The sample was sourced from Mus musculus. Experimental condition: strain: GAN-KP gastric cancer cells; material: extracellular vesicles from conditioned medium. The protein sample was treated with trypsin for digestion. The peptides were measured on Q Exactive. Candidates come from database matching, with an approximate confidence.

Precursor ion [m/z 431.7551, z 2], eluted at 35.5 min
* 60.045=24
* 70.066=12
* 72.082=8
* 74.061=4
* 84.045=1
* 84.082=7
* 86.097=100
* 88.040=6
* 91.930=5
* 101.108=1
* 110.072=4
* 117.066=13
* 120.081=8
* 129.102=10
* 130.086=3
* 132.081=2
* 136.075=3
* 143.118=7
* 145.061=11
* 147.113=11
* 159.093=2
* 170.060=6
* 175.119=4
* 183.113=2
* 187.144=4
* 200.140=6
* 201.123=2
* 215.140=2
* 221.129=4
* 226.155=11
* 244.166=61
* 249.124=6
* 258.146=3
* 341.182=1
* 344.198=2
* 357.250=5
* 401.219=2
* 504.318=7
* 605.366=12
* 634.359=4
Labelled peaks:
| m/z | ion |
|---|---|
| 147.113 | y1 +K |
| 244.166 | y2 +P |
| 357.250 | y3 +L |
| 504.318 | y4 +F |
| 605.366 | y5 +T |
| 145.061 | b2 +SG |
| 258.146 | b3 +L |
| 129.102 | y1-H2O |
| 130.086 | y1-NH3 |
| 226.155 | y2-H2O |
| 341.182 | b4-H2O |
| 60.045 | a1 |
| 117.066 | a2 |
| 187.144 | internal-LT-CO |
| 215.140 | internal-LT |
| 221.129 | internal-TF-CO |
| 249.124 | internal-TF |
| 70.066 | immonium P |
| 74.061 | immonium T |
| 84.082 | immonium K-NH3 |
| 86.097 | immonium L/I |
| 101.108 | immonium K |
| 120.081 | immonium F |
Peptide: SGLTFLPK
Match confidence: near certain
Other contenders: n/a
Error: -0.4 ppm; Observed mass: 861.496 Da